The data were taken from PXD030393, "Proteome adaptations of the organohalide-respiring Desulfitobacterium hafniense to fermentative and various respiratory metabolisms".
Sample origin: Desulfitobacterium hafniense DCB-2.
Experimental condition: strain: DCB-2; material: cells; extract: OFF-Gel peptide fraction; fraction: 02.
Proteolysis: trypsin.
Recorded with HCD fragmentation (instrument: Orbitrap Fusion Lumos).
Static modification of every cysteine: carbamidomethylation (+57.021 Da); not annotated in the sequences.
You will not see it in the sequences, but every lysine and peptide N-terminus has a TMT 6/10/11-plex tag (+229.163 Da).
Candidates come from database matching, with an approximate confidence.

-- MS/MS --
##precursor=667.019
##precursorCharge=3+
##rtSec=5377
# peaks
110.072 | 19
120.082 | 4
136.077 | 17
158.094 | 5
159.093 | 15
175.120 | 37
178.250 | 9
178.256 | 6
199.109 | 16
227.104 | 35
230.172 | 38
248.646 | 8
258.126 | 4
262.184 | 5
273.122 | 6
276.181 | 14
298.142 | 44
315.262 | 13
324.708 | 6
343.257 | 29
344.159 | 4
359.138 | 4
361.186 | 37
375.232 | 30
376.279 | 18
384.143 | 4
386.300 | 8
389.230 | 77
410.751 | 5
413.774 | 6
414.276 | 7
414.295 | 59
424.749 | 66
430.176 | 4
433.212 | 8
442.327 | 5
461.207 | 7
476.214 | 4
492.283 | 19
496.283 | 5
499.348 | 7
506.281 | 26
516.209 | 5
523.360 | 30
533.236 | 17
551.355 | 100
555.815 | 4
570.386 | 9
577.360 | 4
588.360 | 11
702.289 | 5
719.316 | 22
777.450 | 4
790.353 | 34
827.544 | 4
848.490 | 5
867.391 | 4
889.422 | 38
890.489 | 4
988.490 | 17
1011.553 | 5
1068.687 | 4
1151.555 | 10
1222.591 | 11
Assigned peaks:
- 175.120: y1 +R
- 361.186: y3 +AD
- 476.214: y4 +D
- 533.236: y5 +G
- 719.316: y6 +W
- 790.353: y7 +A
- 889.422: y8 +V
- 988.490: y9 +V
- 1151.555: y10 +Y
- 1222.591: y11 +A
- 343.257: b1 +L
- 414.295: b2 +A
- 551.355: b3 +H
- 276.181: b3(2+)
- 324.708: b4(2+) +P
- 777.450: b5 +E
- 389.230: b5(2+)
- 848.490: b6 +A
- 424.749: b6(2+)
- 1011.553: b7 +Y
- 506.281: b7(2+)
- 555.815: b8(2+) +V
- 158.094: y1-NH3
- 273.122: y2-NH3
- 344.159: y3-NH3
- 516.209: y5-NH3
- 702.289: y6-NH3
- 315.262: a1
- 386.300: a2
- 523.360: a3
- 199.109: internal PE-CO
- 227.104: internal PE
- 258.126: internal AW
- 298.142: internal PEA
- 359.138: internal WGD
- 430.176: internal AWGD
- 461.207: internal PEAY
- 110.072: imm H
- 136.077: imm Y
- 159.093: imm W
- 230.172: cleaved tag
Assignment: LAHPEAYVVAWGDADR - 0.99
Modified residues: only the fixed ones | Formula: C88[13C]4H136N23[15N]O26 | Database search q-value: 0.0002 | Protein: Exonuclease RNase T and DNA polymerase III (Dhaf_2950, B8FYQ0) | Taxon: Desulfitobacterium hafniense | Neutral mass: 1998.035 Da | Residues whose order the peaks leave open: A14-D15